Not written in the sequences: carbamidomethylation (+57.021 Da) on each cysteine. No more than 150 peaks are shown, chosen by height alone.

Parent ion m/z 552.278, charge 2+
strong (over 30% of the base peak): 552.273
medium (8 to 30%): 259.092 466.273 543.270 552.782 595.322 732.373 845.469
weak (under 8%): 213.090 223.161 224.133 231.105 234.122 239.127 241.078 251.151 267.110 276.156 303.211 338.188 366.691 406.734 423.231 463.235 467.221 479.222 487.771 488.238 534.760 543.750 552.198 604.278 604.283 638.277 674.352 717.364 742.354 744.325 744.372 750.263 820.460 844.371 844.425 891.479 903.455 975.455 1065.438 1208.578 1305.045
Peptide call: EELHEYRK
P(correct): 99%
Modifications: none
Backbone bonds with an ion: 6 of 7
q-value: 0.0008
Identified fragments: 303.211 is y2, 466.273 is y3, 595.322 is y4, 732.373 is y5, 366.691 is y5++, 845.469 is y6, 423.231 is y6++, 259.092 is b2, 638.277 is b5, 479.222 is b7++, 241.078 is b2-H2O, 543.270 is precursor-H2O++, 552.273 is precursor++, 251.151 is int LH

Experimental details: Biological source: Oncorhynchus mykiss. Enzyme used for proteolysis: trypsin. The mass spectrometer used for acquisition was TripleTOF 5600.